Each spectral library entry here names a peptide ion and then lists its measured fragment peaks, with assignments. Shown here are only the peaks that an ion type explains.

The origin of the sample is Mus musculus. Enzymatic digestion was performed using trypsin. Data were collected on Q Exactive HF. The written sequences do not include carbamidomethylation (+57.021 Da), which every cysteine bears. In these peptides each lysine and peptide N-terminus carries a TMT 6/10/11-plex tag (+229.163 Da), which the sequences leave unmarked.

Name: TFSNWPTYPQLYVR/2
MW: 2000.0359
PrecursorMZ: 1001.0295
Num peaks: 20
120.081 15 imm F
136.076 16 imm Y
159.092 8 imm W
175.119 23 y1
230.171 100 tag ion
303.223 14 a1
331.218 23 b1
339.203 20 internal PQL
450.292 8 a2
478.288 13 b2
502.267 11 internal YPQL
565.320 16 b3
651.367 14 a4
679.363 40 b4
758.420 8 y6-NH3
775.448 16 y6
837.448 20 a5
865.443 23 b5
1136.612 34 y9
1322.692 8 y10
Conf.: 99%

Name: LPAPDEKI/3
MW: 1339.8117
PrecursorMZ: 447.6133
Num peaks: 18
102.056 7 imm E
132.102 5 y1
185.092 8 internal PD-CO
213.088 18 internal PD
230.171 100 tag ion
315.260 24 a1
342.130 5 internal PDE
343.255 86 b1
440.308 21 b2
483.350 22 a3
487.309 10 internal EK
489.361 18 y2
511.345 54 b3
600.394 7 y3-H2O
602.337 8 internal DEK
618.404 13 y3
723.425 5 b5
733.432 14 y4
Conf.: 99%

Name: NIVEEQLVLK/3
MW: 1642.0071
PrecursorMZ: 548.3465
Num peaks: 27
101.072 12 imm Q
102.056 26 imm E
185.165 8 internal IV-CO
213.160 3 internal IV
230.171 34 tag ion
240.098 12 internal EQ-H2O
241.082 16 internal EE-H2O
258.109 7 internal EQ
259.093 8 internal EE
316.219 4 a1
344.213 33 b1
359.250 2 y1-NH3
376.276 75 y1
429.303 19 a2
457.298 73 b2
489.361 100 y2
528.372 5 a3
556.367 62 b3
588.429 41 y3
657.415 9 a4
685.410 72 b4
701.513 10 y4
786.458 7 a5
814.453 39 b5
914.516 8 a6
942.511 34 b6
1055.597 3 b7
Conf.: 99%

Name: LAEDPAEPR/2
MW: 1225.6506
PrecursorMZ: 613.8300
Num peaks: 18
102.056 3 imm E
112.088 6 imm R-NH3
158.093 7 y1-NH3
169.098 5 internal PA
175.119 28 y1
230.171 100 tag ion
255.146 23 y2-NH3
272.172 62 y2
298.140 6 internal PAE
315.260 12 a1
343.255 16 b1
414.292 9 b2
515.340 3 a3
543.335 10 b3
552.278 4 y5-NH3
569.306 52 y5
658.363 41 b4
826.454 4 b6
Conf.: 90%